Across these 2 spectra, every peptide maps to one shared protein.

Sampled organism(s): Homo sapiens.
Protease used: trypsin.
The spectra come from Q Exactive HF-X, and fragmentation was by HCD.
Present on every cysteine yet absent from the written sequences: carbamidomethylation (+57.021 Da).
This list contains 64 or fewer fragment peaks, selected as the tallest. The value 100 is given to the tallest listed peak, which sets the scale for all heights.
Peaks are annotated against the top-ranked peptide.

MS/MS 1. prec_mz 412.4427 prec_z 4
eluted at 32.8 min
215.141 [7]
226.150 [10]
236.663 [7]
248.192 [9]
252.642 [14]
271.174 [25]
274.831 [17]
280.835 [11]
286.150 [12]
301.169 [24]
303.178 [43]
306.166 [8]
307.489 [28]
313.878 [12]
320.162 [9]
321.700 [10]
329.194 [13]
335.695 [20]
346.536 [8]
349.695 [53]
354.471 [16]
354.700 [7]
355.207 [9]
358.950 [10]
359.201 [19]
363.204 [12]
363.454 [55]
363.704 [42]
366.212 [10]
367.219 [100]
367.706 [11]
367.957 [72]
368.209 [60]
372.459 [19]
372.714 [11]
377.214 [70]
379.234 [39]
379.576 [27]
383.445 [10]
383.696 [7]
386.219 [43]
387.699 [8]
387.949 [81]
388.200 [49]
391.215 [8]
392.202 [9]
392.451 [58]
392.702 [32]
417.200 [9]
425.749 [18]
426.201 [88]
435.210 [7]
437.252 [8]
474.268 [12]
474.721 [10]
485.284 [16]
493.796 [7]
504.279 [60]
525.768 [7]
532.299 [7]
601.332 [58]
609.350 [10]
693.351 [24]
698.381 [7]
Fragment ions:
y2 +WR(+6)	367.219
y3 +H	504.279
y3 2+	252.642
y4 +P	601.332
y4 2+	301.169
y5 +P	698.381
y5 2+	349.695
b3 2+ +FR(+6)R(+6)	236.663
b4 2+ +S(ph)	320.162
y6-H3PO4 2+	391.215
b4-H3PO4 2+	271.174
b5-H3PO4 2+	335.695
b6-H3PO4 2+	426.201
prec-H3PO4 4+	387.949
prec-H3PO4 4+ M+1	388.200
Top candidate: FR(+6)R(+6)S(ph)ET(ph)PPHWR(+6), 99%

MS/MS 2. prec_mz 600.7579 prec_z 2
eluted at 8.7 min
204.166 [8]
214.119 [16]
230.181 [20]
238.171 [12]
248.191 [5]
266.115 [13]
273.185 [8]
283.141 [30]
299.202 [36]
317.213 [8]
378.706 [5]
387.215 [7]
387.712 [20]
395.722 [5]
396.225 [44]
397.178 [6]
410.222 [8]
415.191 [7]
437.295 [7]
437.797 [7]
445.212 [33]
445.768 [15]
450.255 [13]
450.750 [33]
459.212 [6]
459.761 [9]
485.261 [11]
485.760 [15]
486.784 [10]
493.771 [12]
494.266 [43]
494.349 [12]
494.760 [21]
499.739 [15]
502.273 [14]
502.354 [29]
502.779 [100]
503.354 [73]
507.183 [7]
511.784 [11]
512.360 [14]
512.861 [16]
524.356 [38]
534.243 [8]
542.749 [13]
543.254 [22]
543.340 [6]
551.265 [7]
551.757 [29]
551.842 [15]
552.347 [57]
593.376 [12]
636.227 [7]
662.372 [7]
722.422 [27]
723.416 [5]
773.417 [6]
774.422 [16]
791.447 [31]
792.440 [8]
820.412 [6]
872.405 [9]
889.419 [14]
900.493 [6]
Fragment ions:
y4	524.356
y6 +ES(ph)	820.412
b2 +NV	214.119
y5-H3PO4	593.376
y6-H3PO4	722.422
y7-H3PO4	889.419
y7-H3PO4 2+	445.212
b3-H3PO4	283.141
prec-H3PO4 2+	551.757
Top candidate: NVS(ph)ES(ph)PNR(+6)K(+4), 99%

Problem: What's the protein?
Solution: Peptidyl-prolyl cis-trans isomerase G (PPIG, Q13427).

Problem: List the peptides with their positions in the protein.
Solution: FRRSETPPHWR (353-363), NVSESPNRK (411-419).

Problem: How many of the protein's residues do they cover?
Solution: Residues covered: 20; residues in the protein: 754; coverage: 3%.